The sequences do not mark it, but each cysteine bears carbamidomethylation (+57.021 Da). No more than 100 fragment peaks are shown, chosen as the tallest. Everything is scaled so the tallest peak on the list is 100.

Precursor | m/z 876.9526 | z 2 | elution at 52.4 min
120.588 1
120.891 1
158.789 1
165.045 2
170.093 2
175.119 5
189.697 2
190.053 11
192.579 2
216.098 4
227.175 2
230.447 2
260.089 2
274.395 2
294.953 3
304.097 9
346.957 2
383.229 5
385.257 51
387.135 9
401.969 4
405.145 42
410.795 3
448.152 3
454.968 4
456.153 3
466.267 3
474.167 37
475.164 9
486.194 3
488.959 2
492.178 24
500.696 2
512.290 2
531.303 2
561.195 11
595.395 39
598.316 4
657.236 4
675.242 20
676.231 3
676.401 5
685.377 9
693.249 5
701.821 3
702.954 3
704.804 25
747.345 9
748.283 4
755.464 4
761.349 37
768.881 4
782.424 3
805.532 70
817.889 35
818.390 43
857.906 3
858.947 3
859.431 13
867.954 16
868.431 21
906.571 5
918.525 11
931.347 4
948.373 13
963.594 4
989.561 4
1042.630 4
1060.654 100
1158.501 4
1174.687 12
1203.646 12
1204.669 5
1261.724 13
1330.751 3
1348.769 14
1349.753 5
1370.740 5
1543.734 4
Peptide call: [Acetyl]-M[Oxidation]NTSSNPGTPLPLPLR
Est. probability: 99%
Alternative assignments: none
Modified residues: acetylation on the N-terminus and oxidation on M1 | Elemental formula: C75H125N21O25S | Monoisotopic mass: 1751.8876 Da | Mass error: +1.7 ppm | Bonds covered: 12 of 15 | Taxon: Homo sapiens | Order taken from the database: P10-L11, P12-L13, P14-L15
Labelled peaks: 1060.654 [y10] | 805.532 [y7] | 385.257 [y3] | 405.145 [b3] | 595.395 [y5] | 474.167 [b4-H2O] | 492.178 [b4] | 868.431 [precursor-NH3^2+] | 675.242 [b6-H2O] | 867.954 [precursor-H2O^2+] | 1348.769 [y13] | 948.373 [b9] | 1261.724 [y12] | 1174.687 [y11] | 561.195 [b5-H2O] | 190.053 [b1] | 304.097 [b2] | 387.135 [b3-H2O] | 906.571 [y8] | 175.119 [y1] | 693.249 [b6] | 216.098 [internal-NT] | 1158.501 [b11] | 931.347 [b9-NH3] | 963.594 [y9] | 1042.630 [y10-H2O] | 782.424 [y15^2+] | 1330.751 [y13-H2O] | 466.267 [internal-PGTPL] | 676.231 [b6-NH3]

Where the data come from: Organism(s): Homo sapiens. Fragmentation | HCD.